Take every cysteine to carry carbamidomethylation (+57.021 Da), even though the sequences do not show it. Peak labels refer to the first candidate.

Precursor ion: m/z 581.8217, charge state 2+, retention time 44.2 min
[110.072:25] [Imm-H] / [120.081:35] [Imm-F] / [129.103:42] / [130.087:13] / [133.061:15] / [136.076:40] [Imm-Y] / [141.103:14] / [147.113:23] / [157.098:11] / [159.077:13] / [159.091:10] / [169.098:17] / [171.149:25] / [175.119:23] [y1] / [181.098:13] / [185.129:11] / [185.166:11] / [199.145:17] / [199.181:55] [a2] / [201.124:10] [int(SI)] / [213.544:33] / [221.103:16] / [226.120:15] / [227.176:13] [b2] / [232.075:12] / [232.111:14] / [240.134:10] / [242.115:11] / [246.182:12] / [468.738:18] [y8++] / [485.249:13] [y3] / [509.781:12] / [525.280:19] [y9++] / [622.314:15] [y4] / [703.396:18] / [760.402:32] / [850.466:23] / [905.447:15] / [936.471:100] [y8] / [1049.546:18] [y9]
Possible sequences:
1. ILGGSIHYFR	moderate, 80%
2. ILGGSLHYFR	very low, 15%
I/L variants: identical fragment masses.
Measured neutral mass: 1161.629 Da

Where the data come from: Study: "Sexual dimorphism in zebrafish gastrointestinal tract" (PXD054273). The sample comes from Danio rerio. Digestion: trypsin. Fragmentation by HCD; spectra measured on Q Exactive HF.